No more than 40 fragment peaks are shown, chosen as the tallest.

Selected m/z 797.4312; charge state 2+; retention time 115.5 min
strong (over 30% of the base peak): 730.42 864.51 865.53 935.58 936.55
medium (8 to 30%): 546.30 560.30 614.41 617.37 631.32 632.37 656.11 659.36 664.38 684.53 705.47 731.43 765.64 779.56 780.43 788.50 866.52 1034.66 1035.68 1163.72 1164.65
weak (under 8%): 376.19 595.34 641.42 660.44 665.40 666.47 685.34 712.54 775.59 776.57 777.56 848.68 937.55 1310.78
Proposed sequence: LAVM[+15.9949]EVAPSFSSVLK (confidence 90%)
Theoretical neutral mass: 1592.8484 Da; Matched intensity: 72%; Protein match: Myosin light chain kinase, smooth muscle (MYLK, Q15746)
Assigned peaks: y8 864.51; y9 935.58; y10 1034.66; y11 1163.72; y12 1310.78; y12++ 656.11; y13++ 705.47; b5 560.30; b6 659.36; b7 730.42; b6-H2O 641.42; b7-H2O 712.54; a6 631.32; precursor-H2O++ 788.50; b6 isotope 660.44; b7 isotope 731.43; y8 isotope 865.53; y9 isotope 936.55; y10 isotope 1035.68; y11 isotope 1164.65

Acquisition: The specimen is from Homo sapiens. Sample details: material: carotid atherosclerotic plaque tissue; clinical group: carotid atherosclerosis; method: SDS-PAGE in-gel tryptic digest, label-free LC-MS/MS; fraction: gel band 2. Digestion of the proteins employed trypsin. These are CID spectra. MS2 resolution: low (0.5 m/z tolerance).